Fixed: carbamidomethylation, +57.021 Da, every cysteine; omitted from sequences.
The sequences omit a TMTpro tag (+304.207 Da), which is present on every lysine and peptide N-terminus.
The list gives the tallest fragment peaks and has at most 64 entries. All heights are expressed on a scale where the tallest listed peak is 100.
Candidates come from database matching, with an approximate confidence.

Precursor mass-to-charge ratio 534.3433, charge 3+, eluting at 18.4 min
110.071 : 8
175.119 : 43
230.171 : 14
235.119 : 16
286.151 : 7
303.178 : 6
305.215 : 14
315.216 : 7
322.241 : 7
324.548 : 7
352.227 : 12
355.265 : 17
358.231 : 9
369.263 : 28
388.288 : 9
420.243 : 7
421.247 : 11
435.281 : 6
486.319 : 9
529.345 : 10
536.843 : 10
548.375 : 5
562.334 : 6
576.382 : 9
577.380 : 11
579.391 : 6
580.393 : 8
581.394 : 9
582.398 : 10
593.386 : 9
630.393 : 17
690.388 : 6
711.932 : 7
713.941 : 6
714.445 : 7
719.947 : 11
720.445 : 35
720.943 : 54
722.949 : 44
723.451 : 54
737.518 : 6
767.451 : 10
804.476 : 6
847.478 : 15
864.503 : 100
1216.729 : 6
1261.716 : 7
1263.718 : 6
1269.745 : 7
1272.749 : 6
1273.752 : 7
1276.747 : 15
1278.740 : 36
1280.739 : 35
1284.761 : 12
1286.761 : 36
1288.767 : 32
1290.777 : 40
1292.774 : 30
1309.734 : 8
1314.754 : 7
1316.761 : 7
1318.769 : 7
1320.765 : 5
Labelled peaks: {"175.119": "y1 +R", "303.178": "y2 +Q", "529.345": "y4 +LL", "630.393": "y5 +T", "767.451": "y6 +H", "864.503": "y7 +P", "737.518": "b1 +K", "369.263": "b1 2+", "486.319": "b3 2+ +PH", "536.843": "b4 2+ +T", "593.386": "b5 2+ +L", "286.151": "y2-NH3", "847.478": "y7-NH3", "562.334": "int PHTLL", "690.388": "int PHTLLQ", "110.071": "imm(H)", "305.215": "cleaved tag"}
Best hit: KPHTLLQR
Certainty: high, 99%
PTMs: only the fixed ones
Molecular formula: C60[13C]14H127N17[15N]4O17
Intensity explained: 30%
Protein match: GMP synthase [glutamine-hydrolyzing] (GMPS, P49915)
Location: 478-485

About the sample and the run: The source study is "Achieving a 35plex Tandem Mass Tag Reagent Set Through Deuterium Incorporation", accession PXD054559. The sample is from Homo sapiens. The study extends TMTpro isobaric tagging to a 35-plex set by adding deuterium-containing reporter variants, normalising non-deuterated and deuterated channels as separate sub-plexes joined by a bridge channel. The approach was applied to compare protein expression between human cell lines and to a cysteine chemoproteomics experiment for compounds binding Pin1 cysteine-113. Sample conditions: material: cells. For digestion, trypsin was used. MS/MS fragmentation: HCD.